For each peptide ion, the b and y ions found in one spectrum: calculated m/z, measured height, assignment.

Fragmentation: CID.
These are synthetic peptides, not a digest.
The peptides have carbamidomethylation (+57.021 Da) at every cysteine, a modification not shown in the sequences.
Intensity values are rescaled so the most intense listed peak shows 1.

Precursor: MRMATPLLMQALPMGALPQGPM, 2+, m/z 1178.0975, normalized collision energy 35
mass=1357.715, height=1.00 b12; mass=998.480, height=0.89 y10; mass=1826.951, height=0.50 b17; mass=529.244, height=0.47 y5; mass=914.495, height=0.14 b8
mass=1244.631, height=0.14 b11; mass=1045.536, height=0.13 b9; mass=1111.564, height=0.10 y11; mass=1713.867, height=0.09 b16; mass=642.328, height=0.08 y6
mass=1055.046, height=0.07 b20^2+; mass=1112.577, height=0.07 y21^2+; mass=591.274, height=0.06 b5; mass=1585.808, height=0.06 b14; mass=1764.921, height=0.06 y17
mass=1026.535, height=0.05 b19^2+; mass=1310.660, height=0.05 y13; mass=1441.700, height=0.05 y14; mass=801.411, height=0.04 b7; mass=770.387, height=0.02 y8
mass=857.437, height=0.02 b16^2+; mass=913.979, height=0.02 b17^2+; mass=1554.784, height=0.02 y15; mass=1642.830, height=0.02 b15; mass=490.226, height=0.01 b4
mass=901.427, height=0.01 y9; mass=1454.768, height=0.01 b13

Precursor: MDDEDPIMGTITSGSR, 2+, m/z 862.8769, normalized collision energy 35
mass=1119.583, height=1.00 y11; mass=778.405, height=0.71 y8; mass=909.446, height=0.57 y9; mass=947.349, height=0.46 b8; mass=816.308, height=0.38 b7
mass=606.171, height=0.36 b5; mass=507.252, height=0.21 y5; mass=1234.610, height=0.17 y12; mass=620.336, height=0.15 y6; mass=721.384, height=0.11 y7
mass=1218.502, height=0.10 b11; mass=1105.418, height=0.09 b10; mass=1004.370, height=0.08 b9; mass=406.204, height=0.07 y4; mass=491.144, height=0.05 b4
mass=1319.549, height=0.05 b12; mass=319.172, height=0.04 y3; mass=560.295, height=0.04 y11^2+; mass=1022.530, height=0.04 y10; mass=362.102, height=0.03 b3
mass=703.224, height=0.03 b6; mass=739.843, height=0.03 y14^2+; mass=1406.581, height=0.03 b13; mass=617.808, height=0.02 y12^2+; mass=682.330, height=0.02 y13^2+
mass=797.357, height=0.02 y15^2+; mass=1363.652, height=0.02 y13; mass=1478.679, height=0.02 y14; mass=1550.635, height=0.01 b15

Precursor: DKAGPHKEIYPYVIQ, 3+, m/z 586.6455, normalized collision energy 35
mass=806.430, height=1.00 b14^2+; mass=749.888, height=0.83 b13^2+; mass=260.160, height=0.07 y2; mass=570.296, height=0.05 b10^2+; mass=700.354, height=0.05 b12^2+
mass=488.764, height=0.03 b9^2+; mass=619.345, height=0.02 y5; mass=757.904, height=0.02 y13^2+; mass=782.408, height=0.01 y6

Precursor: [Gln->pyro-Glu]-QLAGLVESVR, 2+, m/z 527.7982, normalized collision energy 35
mass=589.330, height=1.00 y5; mass=466.266, height=0.74 b5; mass=490.262, height=0.72 y4; mass=565.334, height=0.54 b6; mass=415.740, height=0.26 y8^2+
mass=361.219, height=0.23 y3; mass=694.377, height=0.16 b7; mass=353.182, height=0.12 b4; mass=702.414, height=0.07 y6; mass=759.436, height=0.07 y7
mass=175.119, height=0.05 y1; mass=274.187, height=0.05 y2; mass=296.160, height=0.04 b3; mass=781.409, height=0.04 b8; mass=880.477, height=0.04 b9
mass=380.222, height=0.03 y7^2+; mass=472.282, height=0.03 y9^2+

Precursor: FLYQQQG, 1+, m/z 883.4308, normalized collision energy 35
mass=808.399, height=1.00 b6; mass=680.340, height=0.78 b5; mass=623.278, height=0.35 y5; mass=552.282, height=0.23 b4; mass=460.215, height=0.12 y4
mass=332.156, height=0.11 y3; mass=424.223, height=0.10 b3; mass=261.160, height=0.03 b2; mass=736.362, height=0.03 y6

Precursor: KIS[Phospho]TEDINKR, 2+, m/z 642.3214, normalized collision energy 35
mass=530.341, height=1.00 y4; mass=875.458, height=0.42 y7; mass=754.302, height=0.37 b6; mass=578.274, height=0.34 y9^2+; mass=774.410, height=0.25 y6
mass=417.257, height=0.24 y3; mass=521.732, height=0.24 y8^2+; mass=242.186, height=0.23 b2; mass=1109.524, height=0.22 b9; mass=1042.456, height=0.20 y8
mass=867.386, height=0.12 b7; mass=303.214, height=0.09 y2; mass=645.368, height=0.07 y5; mass=438.233, height=0.05 y7^2+; mass=555.266, height=0.05 b9^2+
mass=1155.541, height=0.05 y9; mass=510.232, height=0.04 b4; mass=981.429, height=0.04 b8; mass=320.141, height=0.02 b5^2+; mass=387.709, height=0.02 y6^2+
mass=409.185, height=0.02 b3